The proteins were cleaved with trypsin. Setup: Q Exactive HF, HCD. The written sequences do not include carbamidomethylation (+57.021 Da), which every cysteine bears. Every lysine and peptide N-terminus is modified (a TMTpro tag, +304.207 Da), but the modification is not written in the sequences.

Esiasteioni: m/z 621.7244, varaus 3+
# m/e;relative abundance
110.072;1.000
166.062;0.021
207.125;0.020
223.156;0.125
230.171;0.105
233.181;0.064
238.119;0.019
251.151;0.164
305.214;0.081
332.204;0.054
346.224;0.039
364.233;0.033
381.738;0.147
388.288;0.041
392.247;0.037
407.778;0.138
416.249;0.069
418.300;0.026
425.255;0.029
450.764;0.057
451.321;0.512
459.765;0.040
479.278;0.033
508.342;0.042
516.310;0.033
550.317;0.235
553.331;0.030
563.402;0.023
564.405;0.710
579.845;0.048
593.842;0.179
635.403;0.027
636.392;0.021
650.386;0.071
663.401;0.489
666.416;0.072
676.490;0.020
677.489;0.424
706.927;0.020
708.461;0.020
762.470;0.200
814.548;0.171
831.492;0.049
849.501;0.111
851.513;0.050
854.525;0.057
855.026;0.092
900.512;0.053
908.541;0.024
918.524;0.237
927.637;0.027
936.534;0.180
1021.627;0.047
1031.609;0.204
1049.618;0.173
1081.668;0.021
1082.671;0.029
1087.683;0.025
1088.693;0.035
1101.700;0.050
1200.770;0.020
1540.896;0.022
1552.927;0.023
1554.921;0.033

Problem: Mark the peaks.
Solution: 451.321 -> y1 +K, 564.405 -> y2 +L, 677.489 -> y3 +L, 814.548 -> y4 +H, 407.778 -> y4++, 927.637 -> y5 +L, 1101.700 -> y7 +SS, 1200.770 -> y8 +V, 392.247 -> b1 +S, 479.278 -> b2 +S, 550.317 -> b3 +A, 663.401 -> b4 +L, 762.470 -> b5 +V, 849.501 -> b6 +S, 936.534 -> b7 +S, 1049.618 -> b8 +L, 593.842 -> b9++ +H, 650.386 -> b10++ +L, 706.927 -> b11++ +L, 831.492 -> b6-H2O, 918.524 -> b7-H2O, 1031.609 -> b8-H2O, 635.403 -> a4, 908.541 -> a7, 1021.627 -> a8, 223.156 -> int(LH-CO), 251.151 -> int(LH), 364.233 -> int(LHL), 110.072 -> immonium H, 305.214 -> intact tag

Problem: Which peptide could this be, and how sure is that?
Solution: SSALVSSLHLLK - near certain, 99%